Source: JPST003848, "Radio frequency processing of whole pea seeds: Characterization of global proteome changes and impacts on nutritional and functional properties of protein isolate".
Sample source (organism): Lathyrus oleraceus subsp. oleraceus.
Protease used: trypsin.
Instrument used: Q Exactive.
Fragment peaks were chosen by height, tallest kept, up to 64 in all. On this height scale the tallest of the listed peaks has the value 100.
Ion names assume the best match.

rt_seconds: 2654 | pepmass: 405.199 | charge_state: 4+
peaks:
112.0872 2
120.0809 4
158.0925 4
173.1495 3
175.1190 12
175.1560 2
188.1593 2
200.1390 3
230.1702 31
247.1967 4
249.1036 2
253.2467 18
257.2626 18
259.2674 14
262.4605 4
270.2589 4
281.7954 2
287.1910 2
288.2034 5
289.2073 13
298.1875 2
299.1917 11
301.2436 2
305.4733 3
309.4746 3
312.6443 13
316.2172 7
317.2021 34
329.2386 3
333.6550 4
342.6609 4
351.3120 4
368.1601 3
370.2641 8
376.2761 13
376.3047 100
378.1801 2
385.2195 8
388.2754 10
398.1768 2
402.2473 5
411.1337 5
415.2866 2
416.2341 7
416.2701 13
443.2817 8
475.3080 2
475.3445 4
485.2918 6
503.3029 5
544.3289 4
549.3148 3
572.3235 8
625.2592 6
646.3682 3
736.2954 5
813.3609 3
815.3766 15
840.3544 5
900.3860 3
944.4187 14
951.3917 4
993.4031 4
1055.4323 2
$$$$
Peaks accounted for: y1+ +R at 175.12 | y2+ +L at 288.20 | y3+ +N at 402.25 | y4+ +F at 549.31 | y5+ +P at 646.37 | y6+ +E(ca) at 813.36 | y7+ +S at 900.39 | b1+ +(tmt)-S at 317.20 | b2+ +V at 416.27 | b3+ +S at 503.30 | y1-NH3+ at 158.09 | y3-NH3+ at 385.22 | y6-H2O++ at 398.18 | b3-H2O+ at 485.29 | b4-H2O+ at 572.32 | a1+ at 289.21 | a2+ at 388.28 | a3+ at 475.31 | imm. R-NH3 at 112.09 | imm. F at 120.08 | whole tag at 230.17
Interpretation: (tmt)-SVSSQSEPFNLR plus a calcium ion in place of two protons (+37.947 Da), site not determined 90%
Source protein: Cupin type-1 domain-containing protein (KIW84_050644, A0A9D4WHZ2)